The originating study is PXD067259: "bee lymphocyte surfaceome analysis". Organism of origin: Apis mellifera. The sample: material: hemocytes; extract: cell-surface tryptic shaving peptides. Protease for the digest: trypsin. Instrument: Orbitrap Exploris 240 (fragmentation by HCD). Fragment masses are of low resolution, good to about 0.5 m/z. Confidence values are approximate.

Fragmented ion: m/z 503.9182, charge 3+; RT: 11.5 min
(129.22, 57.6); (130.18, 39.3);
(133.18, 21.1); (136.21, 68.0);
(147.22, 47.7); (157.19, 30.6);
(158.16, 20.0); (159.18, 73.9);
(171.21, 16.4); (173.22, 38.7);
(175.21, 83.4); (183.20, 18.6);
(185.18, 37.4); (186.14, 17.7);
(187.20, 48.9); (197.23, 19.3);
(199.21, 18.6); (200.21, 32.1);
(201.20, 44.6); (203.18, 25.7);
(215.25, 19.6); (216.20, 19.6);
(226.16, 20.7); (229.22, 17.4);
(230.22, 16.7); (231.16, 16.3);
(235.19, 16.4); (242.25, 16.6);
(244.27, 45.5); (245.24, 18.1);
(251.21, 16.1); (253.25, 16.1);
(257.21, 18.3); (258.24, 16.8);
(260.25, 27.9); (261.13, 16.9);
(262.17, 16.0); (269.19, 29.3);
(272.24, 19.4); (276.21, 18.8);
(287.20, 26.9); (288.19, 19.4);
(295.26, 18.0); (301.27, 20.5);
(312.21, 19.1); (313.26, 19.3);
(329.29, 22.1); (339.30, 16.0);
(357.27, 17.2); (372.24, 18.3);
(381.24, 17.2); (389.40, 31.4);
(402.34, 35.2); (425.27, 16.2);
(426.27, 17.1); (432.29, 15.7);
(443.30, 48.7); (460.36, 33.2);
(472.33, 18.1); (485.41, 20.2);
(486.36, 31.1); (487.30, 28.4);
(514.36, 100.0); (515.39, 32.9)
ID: NEHTISNSIANGPR (prob. 99%)
PTMs: none
Calculated monoisotopic mass: 1508.7332 Da
Matched intensity: 23%
Neutral mass: 1508.733 Da
Labelled peaks: y(1)-H2O = 157.19 | y(1) = 175.21 | a(2) = 216.20 | b(2) = 244.27 | y(2) = 272.24 | y(3) = 329.29 | b(3) = 381.24 | y(4) = 443.30 | y(5) = 514.36 | y(5) isotope = 515.39